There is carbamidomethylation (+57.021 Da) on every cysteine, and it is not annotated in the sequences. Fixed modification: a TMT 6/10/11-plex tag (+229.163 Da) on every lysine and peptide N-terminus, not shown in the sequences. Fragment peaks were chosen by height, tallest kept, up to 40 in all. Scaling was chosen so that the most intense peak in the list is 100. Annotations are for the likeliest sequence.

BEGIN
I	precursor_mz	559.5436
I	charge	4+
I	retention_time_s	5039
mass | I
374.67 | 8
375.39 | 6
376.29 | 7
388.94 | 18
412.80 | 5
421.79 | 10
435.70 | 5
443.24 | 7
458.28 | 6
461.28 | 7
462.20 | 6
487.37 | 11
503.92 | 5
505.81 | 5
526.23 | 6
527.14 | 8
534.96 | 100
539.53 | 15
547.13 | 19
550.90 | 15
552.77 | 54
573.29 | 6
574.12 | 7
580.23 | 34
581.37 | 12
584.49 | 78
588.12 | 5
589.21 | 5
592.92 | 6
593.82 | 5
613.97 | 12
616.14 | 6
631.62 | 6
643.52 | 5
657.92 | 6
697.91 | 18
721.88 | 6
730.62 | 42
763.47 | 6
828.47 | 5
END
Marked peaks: 388.94 is b5++, 443.24 is b2, 458.28 is y4, 461.28 is y8++, 487.37 is y12+++, 527.14 is b7++, 534.96 is y9++, 552.77 is y14+++, 573.29 is y5, 580.23 is b3, 581.37 is b3 M+1, 584.49 is b8++, 657.92 is b9++, 730.62 is y12++, 763.47 is b11++, 828.47 is y14++
Assignment: VNHPVFEDFPNHDIAVR [0.99]
Precursor error: +0.8 ppm
From protein: Methionine gamma-lyase (PAPYR_5066, A0ABQ8UQM8)
Position in protein: 340-356
Organism: Paratrimastix pyriformis
Precursor neutral mass: 2234.145 Da
Order not fixed by the main ion series: V1-N2, P4-V5, F6-E7, P10-N11, I14-R17

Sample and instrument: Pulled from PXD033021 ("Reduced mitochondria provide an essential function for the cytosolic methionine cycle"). Organism(s): Paratrimastix pyriformis. Experimental condition: material: cells; tmt channels: differential centrifugation subcellular fractions (LOPIT). enzyme=trypsin. The instrument was Orbitrap Fusion, and the fragmentation method was CID. MS2 resolution: low (0.5 m/z tolerance).